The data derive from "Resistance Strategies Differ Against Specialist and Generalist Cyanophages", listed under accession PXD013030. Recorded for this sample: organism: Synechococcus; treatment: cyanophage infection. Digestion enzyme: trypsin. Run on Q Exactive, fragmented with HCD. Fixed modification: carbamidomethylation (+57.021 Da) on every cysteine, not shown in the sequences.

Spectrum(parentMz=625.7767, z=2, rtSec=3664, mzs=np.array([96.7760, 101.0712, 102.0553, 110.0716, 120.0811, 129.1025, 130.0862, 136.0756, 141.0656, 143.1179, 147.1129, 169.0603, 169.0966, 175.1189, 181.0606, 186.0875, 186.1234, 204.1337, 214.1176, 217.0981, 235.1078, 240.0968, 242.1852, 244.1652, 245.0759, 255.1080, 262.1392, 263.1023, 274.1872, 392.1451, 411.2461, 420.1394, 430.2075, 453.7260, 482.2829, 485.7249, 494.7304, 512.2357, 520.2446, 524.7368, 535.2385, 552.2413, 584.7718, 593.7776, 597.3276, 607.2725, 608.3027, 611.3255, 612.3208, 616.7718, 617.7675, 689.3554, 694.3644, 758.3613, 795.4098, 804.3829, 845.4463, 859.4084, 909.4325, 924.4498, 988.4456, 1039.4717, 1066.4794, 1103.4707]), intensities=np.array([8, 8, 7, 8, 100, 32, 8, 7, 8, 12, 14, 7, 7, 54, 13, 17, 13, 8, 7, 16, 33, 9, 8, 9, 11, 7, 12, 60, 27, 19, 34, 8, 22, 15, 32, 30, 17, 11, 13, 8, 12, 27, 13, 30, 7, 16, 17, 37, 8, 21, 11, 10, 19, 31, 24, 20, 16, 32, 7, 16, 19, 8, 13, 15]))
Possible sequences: {"FDETM(+15.99)EAHVR": 0.99}
Mods: oxidation on M5; Chemical formula: C52H79N15O19S; Monoisotopic mass: 1249.5397 Da; Explained intensity: 63%; Order not fixed by the main ion series: none
Peak identities: 102.0553 E immonium, 110.0716 H immonium, 120.0811 F immonium, 175.1189 y1, 235.1078 a2, 245.0759 DE internal, 263.1023 b2, 274.1872 y2, 392.1451 b3, 411.2461 y3, 430.2075 y7++, 482.2829 y4, 485.7249 y8-H2O++, 494.7304 y8++, 520.2446 y9-CH4SO++, 552.2413 y9++, 593.7776 prec-CH4SO++, 611.3255 y5, 616.7718 prec-H2O++, 694.3644 y6-CH4SO, 758.3613 y6, 795.4098 y7-CH4SO, 859.4084 y7, 924.4498 y8-CH4SO, 988.4456 y8, 1103.4707 y9